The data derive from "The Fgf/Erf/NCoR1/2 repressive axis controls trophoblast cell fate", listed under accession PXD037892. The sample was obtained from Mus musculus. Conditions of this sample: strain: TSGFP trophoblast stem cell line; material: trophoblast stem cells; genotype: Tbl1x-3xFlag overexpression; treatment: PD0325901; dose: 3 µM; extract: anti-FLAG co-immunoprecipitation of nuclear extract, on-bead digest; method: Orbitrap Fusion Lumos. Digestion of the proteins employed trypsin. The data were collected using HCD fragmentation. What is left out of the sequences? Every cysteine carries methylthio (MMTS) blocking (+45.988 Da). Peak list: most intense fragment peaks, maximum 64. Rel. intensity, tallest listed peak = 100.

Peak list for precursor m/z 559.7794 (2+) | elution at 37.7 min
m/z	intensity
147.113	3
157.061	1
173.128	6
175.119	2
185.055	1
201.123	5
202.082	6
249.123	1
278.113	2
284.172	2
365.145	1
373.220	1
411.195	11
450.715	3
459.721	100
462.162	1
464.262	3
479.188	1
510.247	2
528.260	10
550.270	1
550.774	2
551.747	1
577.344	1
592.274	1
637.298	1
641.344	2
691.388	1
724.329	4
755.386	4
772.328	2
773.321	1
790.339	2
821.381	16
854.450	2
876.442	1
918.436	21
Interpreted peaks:
y1: 147.113
a2: 173.128
b2: 201.123
y8++: 411.195
y9-H2O++: 450.715
y9++: 459.721
y10++: 510.247
y5: 550.270
precursor-H2O++: 550.774
y6: 637.298
y7: 724.329
y8: 821.381
y9: 918.436
Candidates, best first:
1. VTPPSSMGSQK, 99%
PTMs: none | Calculated mass: 1117.5438 Da | Mass error: +0.4 ppm | Explained intensity: 78% | Bonds covered: 7 of 10 | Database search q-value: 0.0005 | Protein: Probable helicase senataxin (Setx, A2AKX3) | Location: 1618-1628 | Order taken from the database: M7-Q10